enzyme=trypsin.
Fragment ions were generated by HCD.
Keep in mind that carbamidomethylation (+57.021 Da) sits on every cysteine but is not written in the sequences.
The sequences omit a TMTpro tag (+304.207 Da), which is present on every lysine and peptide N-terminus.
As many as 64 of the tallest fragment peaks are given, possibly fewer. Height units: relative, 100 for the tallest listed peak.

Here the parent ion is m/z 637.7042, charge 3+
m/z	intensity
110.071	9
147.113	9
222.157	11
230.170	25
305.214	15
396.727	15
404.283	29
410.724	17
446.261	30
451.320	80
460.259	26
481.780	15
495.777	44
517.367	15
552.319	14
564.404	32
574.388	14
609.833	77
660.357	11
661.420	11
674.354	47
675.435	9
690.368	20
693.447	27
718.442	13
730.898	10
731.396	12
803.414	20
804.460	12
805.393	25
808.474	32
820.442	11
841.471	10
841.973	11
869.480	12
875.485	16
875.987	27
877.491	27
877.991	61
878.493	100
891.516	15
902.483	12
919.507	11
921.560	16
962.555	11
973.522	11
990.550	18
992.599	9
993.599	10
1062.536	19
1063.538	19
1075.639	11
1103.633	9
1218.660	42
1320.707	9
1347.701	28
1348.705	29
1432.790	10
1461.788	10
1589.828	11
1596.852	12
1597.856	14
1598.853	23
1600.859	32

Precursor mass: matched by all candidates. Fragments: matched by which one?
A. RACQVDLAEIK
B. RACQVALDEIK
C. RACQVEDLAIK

It's B: RACQVALDEIK.

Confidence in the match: near certain, 99%
Annotated peaks: {"whole tag": 305.21, "b_4^2": 410.72, "y_1": 451.32, "b_5^2": 460.26, "b_6^2": 495.78, "b_7^2": 552.32, "y_2": 564.40, "b_8^2": 609.83, "b_9^2": 674.35, "y_3-H2O": 675.44, "y_3": 693.45, "b_10^2": 730.90, "b_10^2 13C": 731.40, "b_4-NH3": 803.41, "y_4": 808.47, "b_4": 820.44, "a_5": 891.52, "b_5-NH3": 902.48, "b_5": 919.51, "y_5": 921.56, "a_6": 962.56, "b_6-NH3": 973.52, "b_6": 990.55, "y_6": 992.60, "y_6 13C": 993.60, "a_7": 1075.64, "b_7": 1103.63, "b_8": 1218.66, "b_9": 1347.70, "b_9 13C": 1348.71, "y_10-H2O": 1432.79}